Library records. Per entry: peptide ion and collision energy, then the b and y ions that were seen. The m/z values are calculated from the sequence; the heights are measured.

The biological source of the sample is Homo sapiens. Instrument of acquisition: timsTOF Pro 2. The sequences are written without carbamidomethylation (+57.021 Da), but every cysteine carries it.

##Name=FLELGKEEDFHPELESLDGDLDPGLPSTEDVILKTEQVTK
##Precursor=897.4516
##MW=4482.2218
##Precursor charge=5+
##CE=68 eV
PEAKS
[688.4028:51] [b6]
[786.3724:51] [b13^2+]
[795.9329:100] [y14^2+]
[833.4727:67] [y7]
[844.4593:78] [y15^2+]
[929.5120:58] [y17^2+]
[946.5568:56] [y8]
[978.0384:63] [y18^2+]
[1065.0073:57] [b18^2+]
[1151.0315:79] [b20^2+]
[1208.5834:73] [b10]
[1273.7362:49] [y11]
[1447.1925:56] [b26^2+]
[1687.9113:14] [y15]

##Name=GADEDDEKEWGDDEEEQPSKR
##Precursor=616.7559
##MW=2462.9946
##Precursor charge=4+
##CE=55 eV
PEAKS
[244.0928:37] [b3]
[244.1530:28] [y4^2+]
[303.2139:29] [y2]
[390.2459:12] [y3]
[487.2987:100] [y4]
[559.2596:4] [y9^2+]
[615.3573:7] [y5]
[645.2839:38] [y11^2+]
[744.3999:41] [y6]
[873.4424:9] [y7]
[989.3694:4] [b9]
[1002.4850:10] [y8]
[1117.5120:12] [y9]
[1232.5389:18] [y10]
[1289.5604:20] [y11]
[1475.6398:5] [y12]

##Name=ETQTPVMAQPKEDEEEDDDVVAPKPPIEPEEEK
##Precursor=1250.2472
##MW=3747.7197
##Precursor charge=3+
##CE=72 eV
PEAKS
[231.0975:18] [b2]
[276.1554:34] [y2]
[359.1561:41] [b3]
[405.1980:25] [y3]
[460.2038:26] [b4]
[534.2406:24] [y4]
[534.2664:17] [y9^2+]
[557.2566:11] [b5]
[598.3139:20] [y10^2+]
[631.2933:100] [y5]
[646.8403:24] [y11^2+]
[656.3250:8] [b6]
[682.3588:24] [y12^2+]
[731.8930:17] [y13^2+]
[760.3359:46] [y6]
[781.4272:17] [y14^2+]
[787.3655:15] [b7]
[838.9407:24] [y15^2+]
[857.3854:36] [b15^2+]
[858.4026:4] [b8]
[896.4542:19] [y16^2+]
[921.9067:15] [b16^2+]
[953.9677:19] [y17^2+]
[970.4728:31] [y8]
[986.4612:23] [b9]
[1067.5255:52] [y9]
[1083.0103:9] [y19^2+]
[1193.5156:17] [b21^2+]
[1195.6205:19] [y10]
[1229.0342:20] [b22^2+]
[1292.6732:21] [y11]
[1363.7103:9] [y12]
[1438.6608:9] [b26^2+]
[1462.7788:3] [y13]
[1495.2028:11] [b27^2+]
[1561.8472:19] [y14]
[1676.8741:3] [y15]
[1695.7927:32] [y30^2+]
[1737.2931:11] [b31^2+]

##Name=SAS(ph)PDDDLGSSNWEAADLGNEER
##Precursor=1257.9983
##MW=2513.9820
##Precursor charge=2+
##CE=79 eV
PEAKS
[304.1616:56] [y2]
[326.0748:65] [b3]
[433.2041:55] [y3]
[547.2471:79] [y4]
[604.2686:94] [y5]
[653.1815:50] [b6]
[717.3526:100] [y6]
[768.2084:41] [b7]
[832.3795:32] [y7]
[881.2924:21] [b8]
[903.4166:27] [y8]
[974.4537:43] [y9]
[1103.4963:28] [y10]
[1289.5757:24] [y11]
[1412.5002:68] [b13]
[1541.5428:31] [b14]
[1577.6826:37] [y14]
[1612.5800:7] [b15]
[1634.7041:17] [y15]
[1747.7882:7] [y16]
[1911.7280:10] [b18]

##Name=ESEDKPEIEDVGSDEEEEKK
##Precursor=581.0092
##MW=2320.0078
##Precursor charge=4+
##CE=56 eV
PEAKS
[217.0819:53] [b2]
[275.2078:100] [y2]
[346.1245:49] [b3]
[404.2504:54] [y3]
[453.7062:51] [y7^2+]
[461.1514:32] [b4]
[533.2930:44] [y4]
[575.2672:81] [y10^2+]
[589.2464:33] [b5]
[662.3356:30] [y5]
[686.2991:50] [b6]
[697.3019:22] [y12^2+]
[791.3781:62] [y6]
[815.3417:46] [b7]
[830.3470:39] [b15^2+]
[906.4051:66] [y7]
[928.4258:42] [b8]
[993.4371:27] [y8]
[1050.4586:61] [y9]
[1057.4684:25] [b9]
[1149.5270:37] [y10]
[1172.4954:37] [b10]
[1264.5540:16] [y11]
[1393.5966:45] [y12]

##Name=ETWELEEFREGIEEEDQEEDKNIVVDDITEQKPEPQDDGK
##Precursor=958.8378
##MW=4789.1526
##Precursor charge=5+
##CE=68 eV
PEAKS
[204.1343:56] [y2]
[231.0975:58] [b2]
[319.1612:6] [y3]
[417.1768:51] [b3]
[434.1881:35] [y4]
[443.2010:22] [y8^2+]
[546.2195:40] [b4]
[635.7991:61] [y11^2+]
[659.2995:100] [y6]
[659.3035:62] [b5]
[686.3230:46] [y12^2+]
[742.8650:15] [y13^2+]
[788.3421:61] [y7]
[788.3461:29] [b6]
[800.3785:52] [y14^2+]
[885.3948:63] [y8]
[956.9604:33] [y17^2+]
[1013.4898:60] [y9]
[1134.5713:34] [y20^2+]
[1141.5483:14] [y10]
[1192.0848:31] [y21^2+]
[1256.6061:47] [y22^2+]
[1270.5909:37] [y11]
[1349.6008:6] [b10]
[1371.6387:32] [y12]
[1383.0885:37] [b22^2+]
[1385.1567:27] [y24^2+]
[1596.2124:29] [b26^2+]
[1692.7761:43] [y29^2+]

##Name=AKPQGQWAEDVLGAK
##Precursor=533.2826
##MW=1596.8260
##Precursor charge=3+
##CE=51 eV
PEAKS
[200.1394:100] [b2]
[218.1499:100] [y2]
[275.1714:77] [y3]
[388.2554:68] [y4]
[425.2507:33] [b4]
[434.2272:62] [b8^2+]
[482.2722:29] [b5]
[487.3239:59] [y5]
[602.3508:53] [y6]
[610.3307:78] [b6]
[651.3279:20] [y12^2+]
[726.3675:19] [b14^2+]
[731.3934:76] [y7]
[796.4100:44] [b7]
[802.4305:67] [y8]
[867.4471:18] [b8]
[988.5098:30] [y9]
[1111.5167:46] [b10]
[1116.5684:40] [y10]
[1173.5898:49] [y11]
[1301.6484:32] [y12]

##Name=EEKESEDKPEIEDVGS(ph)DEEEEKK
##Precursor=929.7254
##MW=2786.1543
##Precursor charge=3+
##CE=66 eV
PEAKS
[259.0925:64] [b2]
[275.2078:53] [y2]
[387.1874:32] [b3]
[404.2504:39] [y3]
[424.1694:40] [b7^2+]
[488.2169:42] [b8^2+]
[516.2300:100] [b4]
[533.2930:37] [y4]
[603.2620:16] [b5]
[615.2503:87] [y10^2+]
[657.8066:59] [b11^2+]
[662.3356:37] [y5]
[672.7638:56] [y11^2+]
[722.3279:35] [b12^2+]
[732.3046:64] [b6]
[737.2851:39] [y12^2+]
[779.8414:57] [b13^2+]
[791.3781:36] [y6]
[793.8271:53] [y13^2+]
[829.3756:52] [b14^2+]
[847.3316:22] [b7]
[857.8864:36] [b15^2+]
[906.4051:35] [y7]
[906.8748:40] [y15^2+]
[970.9222:52] [y16^2+]
[975.4266:14] [b8]
[998.8990:48] [b17^2+]
[1028.4357:34] [y17^2+]
[1063.4203:44] [b18^2+]
[1073.4034:24] [y8]
[1130.4249:41] [y9]
[1136.4730:32] [y19^2+]
[1200.9944:14] [y20^2+]
[1201.5219:38] [b10]
[1265.0419:30] [y21^2+]
[1314.6060:28] [b11]
[1329.5631:14] [y22^2+]
[1344.5203:34] [y11]
[1443.6486:13] [b12]
[1473.5629:6] [y12]
[1558.6755:32] [b13]
[1586.6470:14] [y13]
[1714.7654:26] [b15]
[1881.7638:20] [b16]